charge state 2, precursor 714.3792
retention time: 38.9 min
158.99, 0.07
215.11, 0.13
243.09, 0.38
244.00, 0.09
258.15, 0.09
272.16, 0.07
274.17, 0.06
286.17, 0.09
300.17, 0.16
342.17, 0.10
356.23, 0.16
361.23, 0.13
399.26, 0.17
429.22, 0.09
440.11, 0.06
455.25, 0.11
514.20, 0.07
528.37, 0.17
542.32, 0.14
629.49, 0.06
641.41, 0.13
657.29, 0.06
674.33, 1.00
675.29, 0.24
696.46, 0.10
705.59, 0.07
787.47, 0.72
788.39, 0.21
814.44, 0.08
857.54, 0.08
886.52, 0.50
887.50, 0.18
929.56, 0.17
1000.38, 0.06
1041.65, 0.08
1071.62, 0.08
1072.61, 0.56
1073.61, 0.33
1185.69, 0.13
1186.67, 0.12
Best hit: IEIWVIPTDEGR
Probability: 99%
PTMs: none | Formula: C65H102N16O20 | Monoisotopic mass: 1426.7456 Da | Explained intensity: 73% | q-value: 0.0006 | Neutral mass: 1426.744 Da
Annotation: 361.23 [y3], 674.33 [y6], 787.47 [y7], 886.52 [y8], 1072.61 [y9], 1185.69 [y10], 243.09 [b2], 356.23 [b3], 542.32 [b4], 641.41 [b5], 657.29 [y6-NH3], 514.20 [a4], 215.11 [a2 or y2-NH3], 705.59 [p-H2O^2], 158.99 [W immonium], 675.29 [y6 iso1], 788.39 [y7 iso1], 887.50 [y8 iso1], 1073.61 [y9 iso1], 1186.67 [y10 iso1]

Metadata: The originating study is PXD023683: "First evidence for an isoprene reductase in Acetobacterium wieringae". Sample conditions: organism: enrichment culture (Acetobacterium wieringae and Comamonas sp.); material: cells; medium: H2/bicarbonate minimal medium; treatment: no isoprene; time: 10 days. The digestion used trypsin. Spectra from Orbitrap Fusion Lumos, fragmentation method HCD. The fragment scans are low resolution (about ±0.5 m/z).